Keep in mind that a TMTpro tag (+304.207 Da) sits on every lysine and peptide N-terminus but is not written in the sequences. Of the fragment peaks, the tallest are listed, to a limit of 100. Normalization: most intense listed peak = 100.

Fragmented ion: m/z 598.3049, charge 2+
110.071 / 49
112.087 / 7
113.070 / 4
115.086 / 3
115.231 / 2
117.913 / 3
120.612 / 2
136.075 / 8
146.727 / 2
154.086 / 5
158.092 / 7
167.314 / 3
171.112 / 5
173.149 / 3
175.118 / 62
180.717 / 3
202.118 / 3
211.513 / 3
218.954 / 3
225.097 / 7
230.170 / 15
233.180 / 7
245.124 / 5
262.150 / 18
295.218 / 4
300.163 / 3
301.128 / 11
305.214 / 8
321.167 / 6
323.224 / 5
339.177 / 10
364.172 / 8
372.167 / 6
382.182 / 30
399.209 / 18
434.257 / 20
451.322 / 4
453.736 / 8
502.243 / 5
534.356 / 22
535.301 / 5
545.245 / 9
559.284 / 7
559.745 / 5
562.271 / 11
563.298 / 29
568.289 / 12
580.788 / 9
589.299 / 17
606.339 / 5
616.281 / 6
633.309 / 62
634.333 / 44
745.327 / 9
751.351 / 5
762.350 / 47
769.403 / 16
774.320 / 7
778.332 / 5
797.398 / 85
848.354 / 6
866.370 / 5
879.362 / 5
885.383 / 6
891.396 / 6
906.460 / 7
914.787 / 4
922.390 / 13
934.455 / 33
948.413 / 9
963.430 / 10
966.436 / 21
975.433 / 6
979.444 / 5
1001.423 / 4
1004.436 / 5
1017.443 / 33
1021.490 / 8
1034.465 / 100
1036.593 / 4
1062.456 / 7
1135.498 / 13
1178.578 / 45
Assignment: EEAYHSR
Posterior probability: 99%
Precursor mass error: -0.1 ppm
Explained intensity: 57%
Bonds covered: 6 of 6
Measured neutral mass: 1194.595 Da
Order not shown by the fragments: none
Fragment ions: imm H at 110.071; imm R-NH3 at 112.087; imm Y at 136.075; y1-NH3 at 158.092; y1 at 175.118; internal HS at 225.097; y2-NH3 at 245.124; y2 at 262.150; internal YH at 301.128; whole tag at 305.214; internal AYH at 372.167; y3-NH3 at 382.182; y3 at 399.209; b1 at 434.257; b6-H2O²⁺ at 502.243; a2 at 535.301; y4-NH3 at 545.245; y4 at 562.271; b2 at 563.298; p-H2O²⁺ at 589.299; a3 at 606.339; y5-NH3 at 616.281; y5 at 633.309; b3 at 634.333; y6-NH3 at 745.327; y6 at 762.350; a4 at 769.403; b4 at 797.398; a5 at 906.460; b5 at 934.455; b6 at 1021.490

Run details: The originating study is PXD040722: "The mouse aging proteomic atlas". Origin (species): Mus musculus. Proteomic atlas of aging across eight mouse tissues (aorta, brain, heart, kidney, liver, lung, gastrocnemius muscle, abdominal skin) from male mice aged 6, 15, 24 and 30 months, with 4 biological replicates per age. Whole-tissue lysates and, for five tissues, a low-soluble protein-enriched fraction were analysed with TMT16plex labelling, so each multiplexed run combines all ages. Recorded for this sample: strain: C57BL/6J; genotype: wild type; mixed in run: ages 6, 15, 24 and 30 months. The peptides come from proteins digested with trypsin. Data acquired on Orbitrap Fusion Lumos.